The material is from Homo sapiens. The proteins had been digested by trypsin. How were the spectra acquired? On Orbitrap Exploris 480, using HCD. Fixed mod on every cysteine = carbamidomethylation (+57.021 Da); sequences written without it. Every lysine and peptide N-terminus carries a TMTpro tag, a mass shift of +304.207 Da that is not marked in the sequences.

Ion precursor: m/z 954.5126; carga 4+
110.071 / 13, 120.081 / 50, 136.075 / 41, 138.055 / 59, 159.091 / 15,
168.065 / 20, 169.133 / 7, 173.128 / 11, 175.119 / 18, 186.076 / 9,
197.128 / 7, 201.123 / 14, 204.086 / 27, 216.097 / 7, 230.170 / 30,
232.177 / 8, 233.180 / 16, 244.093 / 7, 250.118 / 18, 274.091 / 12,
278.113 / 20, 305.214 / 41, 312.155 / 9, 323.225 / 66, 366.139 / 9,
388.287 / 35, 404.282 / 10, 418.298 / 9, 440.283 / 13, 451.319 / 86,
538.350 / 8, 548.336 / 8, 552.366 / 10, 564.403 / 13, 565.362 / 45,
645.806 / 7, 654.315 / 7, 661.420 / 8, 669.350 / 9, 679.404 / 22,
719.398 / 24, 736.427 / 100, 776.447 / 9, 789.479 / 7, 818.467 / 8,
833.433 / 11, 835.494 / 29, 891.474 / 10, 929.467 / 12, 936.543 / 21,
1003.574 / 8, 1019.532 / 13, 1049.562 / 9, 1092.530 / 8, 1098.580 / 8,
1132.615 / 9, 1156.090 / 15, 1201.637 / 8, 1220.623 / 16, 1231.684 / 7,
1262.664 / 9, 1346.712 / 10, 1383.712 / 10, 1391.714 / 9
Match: NYSPYYNTIDDLKDQIVDLTVGNNK, 99%
PTMs: only the fixed ones
Chemical formula: C152[13C]21H271N35[15N]6O54
Cleavages seen: 12 of 24
Organism: Homo sapiens
Neutral mass: 3814.021 Da
Order not shown by the fragments: N1-S3, P4-Y5, N7-K13, Q15-D18
Interpreted peaks:
  136.08 immonium Y
  305.21 whole tag
  451.32 y1
  548.34 y2-NH3
  565.36 y2
  661.42 internal-DLK
  669.35 b3
  679.40 y3
  719.40 y4-NH3
  736.43 y4
  776.45 internal-DDLK
  789.48 internal-LKDQ
  818.47 y5-NH3
  835.49 y5
  929.47 b5
  936.54 y6
  1049.56 y22+++
  1092.53 b6
  1098.58 b13++
  1156.09 b14++
  1383.71 b18++